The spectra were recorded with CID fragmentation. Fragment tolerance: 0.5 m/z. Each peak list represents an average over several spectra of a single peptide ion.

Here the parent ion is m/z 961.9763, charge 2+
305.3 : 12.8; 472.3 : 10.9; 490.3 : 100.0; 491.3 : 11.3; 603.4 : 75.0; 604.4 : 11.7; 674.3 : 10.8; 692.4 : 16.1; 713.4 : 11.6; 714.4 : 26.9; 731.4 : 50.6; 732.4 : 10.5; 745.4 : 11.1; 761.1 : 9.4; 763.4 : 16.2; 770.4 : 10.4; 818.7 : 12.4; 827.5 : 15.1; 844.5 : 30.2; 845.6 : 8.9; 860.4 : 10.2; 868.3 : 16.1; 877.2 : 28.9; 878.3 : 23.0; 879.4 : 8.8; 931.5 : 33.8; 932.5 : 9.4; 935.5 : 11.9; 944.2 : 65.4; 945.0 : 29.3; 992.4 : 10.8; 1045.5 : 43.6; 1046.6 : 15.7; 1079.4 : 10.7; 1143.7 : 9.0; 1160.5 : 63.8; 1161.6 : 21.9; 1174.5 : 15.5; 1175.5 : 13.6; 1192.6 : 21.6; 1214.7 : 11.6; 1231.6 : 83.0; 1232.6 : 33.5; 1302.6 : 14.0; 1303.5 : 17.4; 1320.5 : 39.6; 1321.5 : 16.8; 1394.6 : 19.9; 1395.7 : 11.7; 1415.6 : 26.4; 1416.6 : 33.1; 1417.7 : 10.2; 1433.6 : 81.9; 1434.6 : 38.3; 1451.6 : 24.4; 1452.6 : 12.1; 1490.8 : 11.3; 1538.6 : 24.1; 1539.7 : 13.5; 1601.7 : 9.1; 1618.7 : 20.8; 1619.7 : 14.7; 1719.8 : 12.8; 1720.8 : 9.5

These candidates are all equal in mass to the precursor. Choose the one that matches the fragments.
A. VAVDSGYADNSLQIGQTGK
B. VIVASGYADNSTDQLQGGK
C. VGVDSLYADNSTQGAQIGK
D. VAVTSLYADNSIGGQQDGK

VAVDSGYADNSLQIGQTGK, labeled A. Count of matched b and y ions: 26 for A, 4 for B, 1 for C and 3 for D.

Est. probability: 0.99
Fragment matches: y5 490.3 | y12 1231.6 | b14 1433.6 | y6 603.4 | y11 1160.5 | y7 731.4 | y10 1045.5 | b13 1320.5 | b14 iso1 1434.6 | y9 931.5 | y12 iso1 1232.6 | b14-NH3 1416.6 | y8 844.5 | y7-NH3 714.4 | b14-H2O 1415.6 | y14 1451.6 | y15 1538.6 | y11 iso1 1161.6 | b12 1192.6 | b16 1618.7 | y13 1394.6 | b13-NH3 1303.5 | b13 iso1 1321.5 | b8 763.4 | b7 692.4 | y10 iso1 1046.6 | b12-H2O 1174.5 | y16++ 827.5 | b16 iso1 1619.7 | b13-H2O 1302.6 | y15 iso1 1539.7 | b17 1719.8 | y14 iso1 1452.6 | y13 iso1 1395.7 | y6 iso1 604.4 | y7-H2O 713.4 | y5 iso1 491.3 | b8-H2O 745.4 | b5 472.3 | b10 992.4 | b7-H2O 674.3 | b11 1079.4 | y7 iso1 732.4 | b14-NH3 iso1 1417.7 | b9-H2O 860.4 | b17 iso1 1720.8 | y9 iso1 932.5 | b16-NH3 1601.7 | y8 iso1 845.6